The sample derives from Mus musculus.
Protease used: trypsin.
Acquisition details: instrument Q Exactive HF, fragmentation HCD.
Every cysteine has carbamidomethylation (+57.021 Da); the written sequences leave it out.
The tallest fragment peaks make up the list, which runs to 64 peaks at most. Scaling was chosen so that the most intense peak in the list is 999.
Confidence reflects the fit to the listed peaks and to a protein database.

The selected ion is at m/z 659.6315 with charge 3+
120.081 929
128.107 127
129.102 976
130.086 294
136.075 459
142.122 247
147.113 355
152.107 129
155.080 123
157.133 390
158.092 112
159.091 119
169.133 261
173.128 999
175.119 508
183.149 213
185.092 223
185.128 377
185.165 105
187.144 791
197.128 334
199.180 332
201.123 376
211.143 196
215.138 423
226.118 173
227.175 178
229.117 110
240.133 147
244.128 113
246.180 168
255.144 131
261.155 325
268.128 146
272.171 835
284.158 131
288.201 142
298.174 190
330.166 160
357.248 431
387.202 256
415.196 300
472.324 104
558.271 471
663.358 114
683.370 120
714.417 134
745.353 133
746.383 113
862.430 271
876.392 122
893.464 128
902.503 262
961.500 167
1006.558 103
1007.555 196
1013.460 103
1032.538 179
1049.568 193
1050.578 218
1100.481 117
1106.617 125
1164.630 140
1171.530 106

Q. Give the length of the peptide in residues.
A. It has 17 residues.

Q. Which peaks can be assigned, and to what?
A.
y1 +K 147.11
y2 +N 261.16
y6 745.35
y7 +M 876.39
y8 +H 1013.46
y9 +S 1100.48
y10 +A 1171.53
b2 +LT 215.14
y1-H2O 129.10
y1-NH3 130.09
y2-NH3 244.13
b2-H2O 197.13
b3-H2O 298.17
a2 187.14
internal TVE 330.17
Imm-Y 136.08

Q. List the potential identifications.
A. LTTVEMMASHMYASYNK (99%)

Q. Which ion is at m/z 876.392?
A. Identity of m/z 876.392: y7 - the last 7 residues (MYASYNK), charge 1+.

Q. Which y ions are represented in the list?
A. y1, y2, y6, y7, y8, y9 and y10.